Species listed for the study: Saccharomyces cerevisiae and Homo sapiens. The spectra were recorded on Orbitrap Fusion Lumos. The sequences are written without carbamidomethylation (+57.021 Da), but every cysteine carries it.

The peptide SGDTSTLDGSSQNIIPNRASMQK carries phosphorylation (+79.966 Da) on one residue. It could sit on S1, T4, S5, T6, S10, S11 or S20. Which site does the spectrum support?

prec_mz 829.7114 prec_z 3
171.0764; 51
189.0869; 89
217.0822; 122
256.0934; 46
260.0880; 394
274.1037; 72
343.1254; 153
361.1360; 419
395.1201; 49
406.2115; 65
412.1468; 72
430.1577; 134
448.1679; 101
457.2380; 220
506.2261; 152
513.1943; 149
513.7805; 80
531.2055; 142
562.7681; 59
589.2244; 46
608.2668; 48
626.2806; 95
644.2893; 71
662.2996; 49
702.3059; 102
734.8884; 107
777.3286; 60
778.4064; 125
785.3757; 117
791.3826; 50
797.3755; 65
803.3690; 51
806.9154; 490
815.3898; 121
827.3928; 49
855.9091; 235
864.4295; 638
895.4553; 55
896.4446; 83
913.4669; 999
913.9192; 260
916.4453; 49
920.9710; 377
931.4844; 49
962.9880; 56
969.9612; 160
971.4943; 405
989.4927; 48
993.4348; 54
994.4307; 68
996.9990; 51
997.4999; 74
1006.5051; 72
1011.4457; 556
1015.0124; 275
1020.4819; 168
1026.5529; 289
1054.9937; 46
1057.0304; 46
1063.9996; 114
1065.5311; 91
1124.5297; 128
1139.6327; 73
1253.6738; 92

S20 accounts for y8²⁺ at 506.2261, y9²⁺ at 562.7681 and y9 at 1124.5297, which S11 cannot do. The modification must be on S20, not on S10, to fit y8²⁺ at 506.2261, y9²⁺ at 562.7681 and y9 at 1124.5297. The modification must be on S20, not on T6, to fit y8²⁺ at 506.2261, y15²⁺ at 855.9091 and y17²⁺ at 969.9612. The location is S20: SGDTSTLDGSSQNIIPNRAS[Phospho]MQK.

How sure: 0.99
Matched peaks:
406.2115: y3
1011.4457: y8
506.2261: y8²⁺
1124.5297: y9
562.7681: y9²⁺
827.3928: y14²⁺
855.9091: y15²⁺
969.9612: y17²⁺
1020.4819: y18²⁺
1063.9996: y19²⁺
260.0880: b3
361.1360: b4
448.1679: b5
662.2996: b7
777.3286: b8
913.4669: y8-H3PO4
993.4348: y8-H2O
457.2380: y8-H3PO4²⁺
1026.5529: y9-H3PO4
513.7805: y9-H3PO4²⁺
1139.6327: y10-H3PO4
1253.6738: y11-H3PO4
734.8884: y13-H3PO4²⁺
778.4064: y14-H3PO4²⁺
806.9154: y15-H3PO4²⁺
864.4295: y16-H3PO4²⁺
920.9710: y17-H3PO4²⁺
971.4943: y18-H3PO4²⁺
1015.0124: y19-H3PO4²⁺
1054.9937: y19-H2O²⁺
1065.5311: y20-H3PO4²⁺
343.1254: b4-H2O
430.1577: b5-H2O
531.2055: b6-H2O
644.2893: b7-H2O
171.0764: int(TS-H2O)
189.0869: int(TS)
217.0822: int(DT)
256.0934: int(GDT-H2O)
274.1037: int(GDT)